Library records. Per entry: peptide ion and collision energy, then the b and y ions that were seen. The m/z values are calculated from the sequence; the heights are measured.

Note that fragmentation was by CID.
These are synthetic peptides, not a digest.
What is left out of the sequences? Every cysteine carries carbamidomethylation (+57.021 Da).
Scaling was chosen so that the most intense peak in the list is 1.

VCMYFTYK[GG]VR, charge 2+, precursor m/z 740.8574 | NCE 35
927.505  1.000 = y6
780.436  0.700 = y5
1221.609  0.700 = y8
1090.568  0.620 = y7
679.389  0.470 = y4
691.323  0.370 = y9++
516.325  0.360 = y3
260.106  0.260 = b2
391.147  0.240 = b3
701.279  0.190 = b5
1306.596  0.160 = b9
554.210  0.150 = b4
1207.527  0.120 = b8
274.187  0.110 = y2
611.308  0.110 = y8++
965.390  0.080 = b7
802.326  0.040 = b6
545.788  0.020 = y7++
653.802  0.020 = b9++
390.722  0.010 = y5++

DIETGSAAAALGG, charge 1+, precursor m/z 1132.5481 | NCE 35
1000.495  1.000 = b11
1057.516  0.580 = b12
887.411  0.410 = b10
816.373  0.120 = b9
745.336  0.050 = b8
530.293  0.020 = y7
674.299  0.010 = b7
904.437  0.010 = y11

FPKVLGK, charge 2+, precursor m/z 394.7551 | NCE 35
321.702  1.000 = b6++
544.382  0.540 = y5
641.434  0.530 = y6
272.694  0.390 = y5++
642.397  0.380 = b6
245.128  0.240 = b2
416.287  0.230 = y4
585.376  0.160 = b5
317.218  0.110 = y3
204.134  0.100 = y2
147.113  0.080 = y1
373.223  0.080 = b3
472.292  0.070 = b4

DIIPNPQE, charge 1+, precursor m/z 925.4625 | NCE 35
584.267  1.000 = y5
373.172  0.320 = y3
697.352  0.060 = y6
778.409  0.050 = b7
553.298  0.020 = b5
487.215  0.010 = y4

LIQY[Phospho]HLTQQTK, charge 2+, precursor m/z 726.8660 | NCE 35
605.325  1.000 = y5
718.409  0.870 = y6
613.782  0.330 = y9++
855.468  0.310 = y7
848.407  0.250 = b6
670.324  0.200 = y10++
1098.498  0.200 = y8
1077.513  0.160 = b8
949.454  0.150 = b7
1205.571  0.140 = b9
303.166  0.100 = y5++
504.278  0.100 = y4
598.264  0.100 = b4
1226.557  0.100 = y9
735.323  0.080 = b5
359.708  0.070 = y6++
355.234  0.060 = b3
376.219  0.060 = y3
653.813  0.060 = b10++
248.160  0.050 = y2
539.260  0.050 = b8++
1306.619  0.050 = b10
227.175  0.040 = b2
428.238  0.040 = y7++
549.753  0.040 = y8++
603.289  0.040 = b9++
424.707  0.010 = b6++

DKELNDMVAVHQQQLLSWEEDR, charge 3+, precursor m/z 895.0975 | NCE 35
1220.582  1.000 = y20++
1156.060  0.870 = y19++
1099.518  0.780 = y18++
784.876  0.630 = y12++
869.929  0.570 = y14++
821.342  0.550 = y6
984.983  0.550 = y16++
1042.497  0.430 = y17++
934.427  0.330 = y7
734.310  0.220 = y5
919.463  0.210 = y15++
1115.540  0.210 = b10
1047.510  0.200 = y8
1175.569  0.200 = y9
875.433  0.190 = b15++
715.326  0.180 = b6
834.410  0.180 = y13++
1303.628  0.170 = y10
690.832  0.150 = b12++
818.891  0.140 = b14++
945.435  0.140 = b8
975.491  0.140 = b17++
1252.599  0.140 = b11
1255.087  0.140 = b21++
1197.573  0.130 = b20++
754.862  0.120 = b13++
931.975  0.110 = b16++
1133.052  0.110 = b19++
1431.686  0.110 = y11
716.347  0.100 = y11++
486.256  0.090 = b4
548.231  0.090 = y4
1568.745  0.090 = y12
846.366  0.080 = b7
1068.531  0.080 = b18++
373.172  0.070 = b3
588.288  0.070 = y9++
1016.472  0.070 = b9
419.188  0.060 = y3
290.146  0.040 = y2
600.299  0.040 = b5
626.803  0.040 = b11++
1380.658  0.030 = b12
652.318  0.020 = y10++
1738.851  0.020 = y14
423.687  0.010 = b7++
524.259  0.010 = y8++
1508.716  0.010 = b13
1667.814  0.010 = y13

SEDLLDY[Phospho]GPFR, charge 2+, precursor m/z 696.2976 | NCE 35
834.318  1.000 = y6
947.402  0.610 = y7
476.262  0.350 = y4
719.291  0.310 = y5
558.277  0.280 = b5
332.109  0.230 = b3
445.193  0.200 = b4
673.304  0.200 = b6
916.334  0.180 = b7
419.240  0.130 = y3
417.663  0.100 = y6++
588.260  0.100 = y9++
1175.513  0.100 = y9
1060.486  0.090 = y8
973.355  0.070 = b8
217.082  0.040 = b2
474.205  0.040 = y7++
530.747  0.040 = y8++
1217.476  0.030 = b10
322.187  0.010 = y2
1070.408  0.010 = b9

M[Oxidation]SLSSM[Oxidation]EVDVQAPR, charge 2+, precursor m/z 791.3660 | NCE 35
685.363  1.000 = y6
471.267  0.760 = y4
1234.573  0.680 = y11
570.336  0.650 = y5
343.209  0.590 = y3
1147.541  0.420 = y10
272.172  0.370 = y2
913.474  0.370 = y8
1239.523  0.370 = b11
1310.560  0.370 = b12
1111.465  0.300 = b10
1012.396  0.290 = b9
348.159  0.250 = b3
1060.509  0.240 = y9
897.369  0.220 = b8
784.431  0.210 = y7
674.332  0.100 = y12++
435.191  0.080 = b4
1347.657  0.080 = y12
235.075  0.060 = b2
669.258  0.050 = b6
574.274  0.030 = y10++
617.790  0.030 = y11++
798.301  0.030 = b7
522.223  0.020 = b5
717.848  0.020 = y13++
1407.613  0.020 = b13

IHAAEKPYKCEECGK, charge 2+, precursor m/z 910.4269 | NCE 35
1170.492  1.000 = y9
785.355  0.350 = y13++
522.267  0.290 = b5
1298.587  0.260 = y10
650.362  0.210 = b6
782.281  0.210 = y6
853.885  0.210 = y14++
1456.689  0.140 = b12
322.187  0.130 = b3
1498.667  0.120 = y12
1569.704  0.120 = y13
808.863  0.110 = b13++
364.165  0.090 = y3
837.374  0.090 = b14++
1427.629  0.090 = y11
393.224  0.080 = b4
1327.646  0.080 = b11
1038.573  0.070 = b9
622.250  0.050 = y5
749.837  0.050 = y12++
1073.439  0.050 = y8
493.208  0.040 = y4
537.223  0.030 = y8++
728.848  0.030 = b12++
1198.604  0.020 = b10
664.327  0.010 = b11++

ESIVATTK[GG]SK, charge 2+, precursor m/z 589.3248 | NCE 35
749.415  1.000 = y6
678.378  0.650 = y5
848.484  0.390 = y7
577.330  0.260 = y4
476.283  0.140 = y3
330.166  0.130 = b3
429.234  0.100 = b4
481.287  0.090 = y8++
472.756  0.080 = b8++
424.745  0.070 = y7++
500.271  0.070 = b5
234.145  0.060 = y2
524.803  0.050 = y9++
944.505  0.050 = b8
961.568  0.040 = y8
1031.537  0.040 = b9
516.272  0.030 = b9++
217.082  0.020 = b2
601.319  0.010 = b6
702.367  0.010 = b7

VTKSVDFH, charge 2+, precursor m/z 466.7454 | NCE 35
303.145  1.000 = y2
630.346  0.881 = b6
366.687  0.464 = y6++
604.273  0.369 = y5
417.211  0.298 = y7++
732.367  0.238 = y6
156.077  0.143 = y1
777.414  0.095 = b7
517.241  0.083 = y4
418.172  0.071 = y3
201.123  0.060 = b2
329.218  0.060 = b3
416.250  0.048 = b4
833.415  0.036 = y7
515.319  0.024 = b5
302.640  0.012 = y5++
389.211  0.012 = b7++